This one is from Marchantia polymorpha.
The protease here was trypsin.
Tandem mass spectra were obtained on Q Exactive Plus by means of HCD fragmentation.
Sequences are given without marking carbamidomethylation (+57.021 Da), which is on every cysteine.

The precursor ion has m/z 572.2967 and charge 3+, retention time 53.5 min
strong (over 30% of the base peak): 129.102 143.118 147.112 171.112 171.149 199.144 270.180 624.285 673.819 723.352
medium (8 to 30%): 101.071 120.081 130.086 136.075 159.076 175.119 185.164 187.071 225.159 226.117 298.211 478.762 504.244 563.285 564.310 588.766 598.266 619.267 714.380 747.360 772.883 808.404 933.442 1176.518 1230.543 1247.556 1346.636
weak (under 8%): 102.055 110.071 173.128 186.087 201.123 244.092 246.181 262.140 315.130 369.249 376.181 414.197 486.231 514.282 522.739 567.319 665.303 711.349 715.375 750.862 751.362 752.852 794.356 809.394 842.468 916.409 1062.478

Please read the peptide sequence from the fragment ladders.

The neutral mass of the precursor (m/z 572.2967, 3+) is 1713.868 Da.

From the C-terminus, the y series, with water plus one proton (19.018) as its origin:
y1 147.112: +128.094 = K
y2 262.140: +115.028 = D
y3 376.181: +114.041 = N
y4 504.244: +128.063 = Q
y5 619.267: +115.023 = D
y6 747.360: +128.093 = K
y7 933.442: +186.082 = W
y8 1062.478: +129.036 = E
y9 1176.518: +114.040 = N
y10 1247.556: +71.038 = A
y11 1346.636: +99.080 = V
Delta (MH+ - last y): 368.24 = a gap (residues unknown)

Reading the b ions from the N-terminus, with a proton (1.007) as the start:
b2 171.112: +170.105 = a gap, perhaps A + V, or G + L/I
b3 270.180: +99.068 = V
b4 369.249: +99.069 = V

That gives (170.105 Da)VVVANEWKDQNDK; these steps do not settle the rest.

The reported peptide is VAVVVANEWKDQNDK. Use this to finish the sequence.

170.105 = VA (calculated 170.106)
Total: 1713.869 Da calculated, 1713.868 Da from the precursor.

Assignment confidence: 99%
Peak labels: Q immonium (101.07) | E immonium (102.06) | y1-H2O (129.10) | y1-NH3 (130.09) | a2 (143.12) | y1 (147.11) | b2 (171.11) | int(VV-CO) (171.15) | int(AN) (186.09) | int(VV) (199.14) | int(NE) (244.09) | y2 (262.14) | b3 (270.18) | int(VVV) (298.21) | int(ANE) (315.13) | b4 (369.25) | y3 (376.18) | int(VANE) (414.20) | y4-H2O (486.23) | y4 (504.24) | y8-H2O²⁺ (522.74) | y9²⁺ (588.77) | y5 (619.27) | y10²⁺ (624.29) | y11-NH3²⁺ (665.30) | y11²⁺ (673.82) | y12²⁺ (723.35) | y6 (747.36) | y13²⁺ (772.88) | y14²⁺ (808.40) | y7-NH3 (916.41) | y7 (933.44) | y8 (1062.48) | y9 (1176.52) | y10-NH3 (1230.54) | y10 (1247.56) | y11 (1346.64)